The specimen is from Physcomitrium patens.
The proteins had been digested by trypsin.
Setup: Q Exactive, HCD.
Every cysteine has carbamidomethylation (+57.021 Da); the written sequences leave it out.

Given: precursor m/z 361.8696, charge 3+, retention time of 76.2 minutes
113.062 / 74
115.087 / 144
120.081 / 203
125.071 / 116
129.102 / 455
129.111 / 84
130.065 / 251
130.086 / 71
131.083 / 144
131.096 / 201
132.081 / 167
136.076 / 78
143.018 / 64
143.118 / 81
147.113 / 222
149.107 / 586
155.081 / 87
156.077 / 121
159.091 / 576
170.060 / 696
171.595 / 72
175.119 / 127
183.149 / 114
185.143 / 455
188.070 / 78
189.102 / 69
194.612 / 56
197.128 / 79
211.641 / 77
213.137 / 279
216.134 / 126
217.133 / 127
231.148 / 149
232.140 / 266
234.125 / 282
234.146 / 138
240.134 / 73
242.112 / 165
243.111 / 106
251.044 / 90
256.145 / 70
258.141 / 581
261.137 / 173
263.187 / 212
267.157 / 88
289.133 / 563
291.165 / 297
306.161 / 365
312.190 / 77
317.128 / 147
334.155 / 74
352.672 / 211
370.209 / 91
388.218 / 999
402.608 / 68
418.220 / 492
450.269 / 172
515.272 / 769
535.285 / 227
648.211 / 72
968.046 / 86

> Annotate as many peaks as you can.
159.091 (W immonium), 175.119 (y1), 232.140 (y2), 240.134 (b2-H2O), 258.141 (b2), 312.190 (int PLT), 418.220 (y3), 450.269 (b4-H2O), 515.272 (y4)

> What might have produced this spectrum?
EKPLTPWGR
Confidence: 98%

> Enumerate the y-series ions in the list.
y1, y2, y3 and y4.

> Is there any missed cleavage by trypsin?
No, none.